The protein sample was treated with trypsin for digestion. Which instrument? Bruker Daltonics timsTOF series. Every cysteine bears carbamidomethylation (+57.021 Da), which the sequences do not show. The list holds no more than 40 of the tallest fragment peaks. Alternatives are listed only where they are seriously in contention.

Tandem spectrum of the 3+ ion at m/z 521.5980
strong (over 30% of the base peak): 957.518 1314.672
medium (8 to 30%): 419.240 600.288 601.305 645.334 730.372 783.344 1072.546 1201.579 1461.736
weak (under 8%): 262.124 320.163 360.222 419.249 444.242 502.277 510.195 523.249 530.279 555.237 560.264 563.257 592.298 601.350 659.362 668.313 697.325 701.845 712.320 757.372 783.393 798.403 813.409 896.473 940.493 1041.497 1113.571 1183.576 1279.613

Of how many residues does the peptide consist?
Its length is 13 residues.

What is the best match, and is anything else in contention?
TFLEDAREVNNVR [almost certain]

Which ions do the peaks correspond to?
502.277 y4, 592.298 y10-H2O^2, 601.305 y10^2, 601.350 y5, 730.372 y6, 940.493 y8-NH3, 957.518 y8, 1072.546 y9, 1183.576 y10-H2O, 1201.579 y10, 1314.672 y11, 1461.736 y12

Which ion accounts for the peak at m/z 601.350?
That's y5 at m/z 601.350, in other words the last 5 residues (VNNVR), charge 1+.

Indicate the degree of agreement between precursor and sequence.
The calculated m/z comes out at 521.6022, for an error of -8.1 ppm.

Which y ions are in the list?
y4, y5, y6, y8, y9, y10, y11 and y12.

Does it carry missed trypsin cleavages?
1 missed, following R7.